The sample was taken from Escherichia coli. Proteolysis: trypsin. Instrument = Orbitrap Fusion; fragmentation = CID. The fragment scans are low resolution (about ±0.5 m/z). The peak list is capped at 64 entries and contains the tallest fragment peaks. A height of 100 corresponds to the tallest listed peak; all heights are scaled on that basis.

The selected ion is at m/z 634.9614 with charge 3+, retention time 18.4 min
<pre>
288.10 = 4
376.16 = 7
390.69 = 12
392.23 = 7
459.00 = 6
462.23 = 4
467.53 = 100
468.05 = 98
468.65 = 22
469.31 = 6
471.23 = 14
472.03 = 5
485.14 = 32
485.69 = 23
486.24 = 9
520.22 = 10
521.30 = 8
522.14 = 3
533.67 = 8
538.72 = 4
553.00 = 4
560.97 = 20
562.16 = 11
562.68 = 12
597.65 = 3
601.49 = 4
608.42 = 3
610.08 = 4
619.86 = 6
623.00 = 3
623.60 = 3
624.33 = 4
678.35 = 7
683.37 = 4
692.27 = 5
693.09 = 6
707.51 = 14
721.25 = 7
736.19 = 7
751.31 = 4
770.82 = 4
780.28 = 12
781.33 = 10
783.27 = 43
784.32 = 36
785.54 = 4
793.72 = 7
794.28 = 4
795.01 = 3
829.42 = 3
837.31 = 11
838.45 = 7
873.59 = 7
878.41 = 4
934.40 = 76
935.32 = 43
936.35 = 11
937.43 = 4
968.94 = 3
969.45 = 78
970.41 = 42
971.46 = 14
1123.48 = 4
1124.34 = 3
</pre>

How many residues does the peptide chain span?
It has 16 residues.

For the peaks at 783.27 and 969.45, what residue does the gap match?
Peak-to-peak difference 186.18; matches tryptophan (W), residue mass 186.08.

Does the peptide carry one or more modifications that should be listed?
Yes - a TMT 6/10/11-plex tag on the N-terminus and oxidation on M5.

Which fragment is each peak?
- y4, 376.16
- y8^2, 390.69
- y10^2, 467.53
- b6^2, 485.14
- y6, 520.22
- y11^2, 560.97
- b8^2, 562.68
- y8, 780.28
- b5, 783.27
- y9, 837.31
- y9 iso1, 838.45
- y10, 934.40
- y10 iso1, 935.32
- b6, 969.45
- b6 iso1, 970.41
- b8, 1123.48
- b8 iso1, 1124.34

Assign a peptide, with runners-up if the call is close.
[+229.1629]-AGYDM[+15.9949]WPGPYGSGGSR [confident]

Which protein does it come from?
L-glyceraldehyde 3-phosphate reductase (gpr, Q8X529), residues 98 to 113.

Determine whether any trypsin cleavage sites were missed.
No missed sites.

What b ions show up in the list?
b5, b6 and b8.